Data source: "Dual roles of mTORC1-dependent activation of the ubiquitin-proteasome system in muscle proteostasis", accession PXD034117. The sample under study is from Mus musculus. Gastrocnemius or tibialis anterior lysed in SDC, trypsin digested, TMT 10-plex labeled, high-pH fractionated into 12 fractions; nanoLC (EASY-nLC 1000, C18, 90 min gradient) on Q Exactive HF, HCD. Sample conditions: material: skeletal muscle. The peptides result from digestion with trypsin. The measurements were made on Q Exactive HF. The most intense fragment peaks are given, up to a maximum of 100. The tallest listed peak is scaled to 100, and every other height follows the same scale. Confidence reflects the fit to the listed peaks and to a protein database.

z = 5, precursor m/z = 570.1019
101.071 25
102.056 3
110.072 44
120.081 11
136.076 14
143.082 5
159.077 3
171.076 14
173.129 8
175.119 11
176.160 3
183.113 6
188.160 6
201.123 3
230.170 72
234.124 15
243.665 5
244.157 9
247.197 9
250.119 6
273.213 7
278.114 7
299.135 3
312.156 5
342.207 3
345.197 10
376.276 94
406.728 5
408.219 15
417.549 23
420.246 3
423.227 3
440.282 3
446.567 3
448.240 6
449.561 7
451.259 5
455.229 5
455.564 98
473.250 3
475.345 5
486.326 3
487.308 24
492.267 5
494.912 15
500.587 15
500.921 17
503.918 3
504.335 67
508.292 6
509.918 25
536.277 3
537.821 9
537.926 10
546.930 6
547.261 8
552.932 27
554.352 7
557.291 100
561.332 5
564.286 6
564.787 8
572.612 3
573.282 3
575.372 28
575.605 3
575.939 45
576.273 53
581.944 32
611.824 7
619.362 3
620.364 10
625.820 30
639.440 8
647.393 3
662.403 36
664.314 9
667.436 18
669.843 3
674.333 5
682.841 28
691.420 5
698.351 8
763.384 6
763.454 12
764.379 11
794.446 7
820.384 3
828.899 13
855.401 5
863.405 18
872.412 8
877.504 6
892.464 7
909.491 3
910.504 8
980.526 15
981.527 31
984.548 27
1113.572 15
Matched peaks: 376.276 y1 | 504.335 y2 | 575.372 y3 | 662.403 y4 | 763.454 y5 | 342.207 b4^2+ | 406.728 b5^2+ | 1113.572 b8 | 557.291 b8^2+ | 625.820 b9^2+ | 417.549 b9^3+ | 682.841 b10^2+ | 455.564 b10^3+ | 764.379 b11^2+ | 509.918 b11^3+ | 828.899 b12^2+ | 552.932 b12^3+ | 872.412 b13^2+ | 581.944 b13^3+ | 486.326 y2-18 | 487.308 y2-17 | 244.157 y2-17^2+ | 440.282 b2-17 | 981.527 b7-17 | 674.333 b10-17^2+ | 820.384 b12-17^2+ | 863.405 b13-18^2+ | 159.077 int SA | 173.129 int SI-28 | 183.113 int SI-18 | 201.123 int SI | 250.119 int NY-28 | 278.114 int NY | 101.071 imm(Q) | 102.056 imm(E) | 110.072 imm(H) | 136.076 imm(Y) | 230.170 tag ion
Likeliest peptide: (tmt)-RAPEEVSDHNYESIQVTSAQK(tmt), 99%
Mods: a TMT 6/10/11-plex tag on the N-terminus and a TMT 6/10/11-plex tag on K21
Theoretical neutral mass: 2845.4612 Da
Mass error: +4.2 ppm
Explained intensity: 63%
Protein's organism: Mus musculus
Stretches of unproven order: R1-E4, V6-D8, I14-V16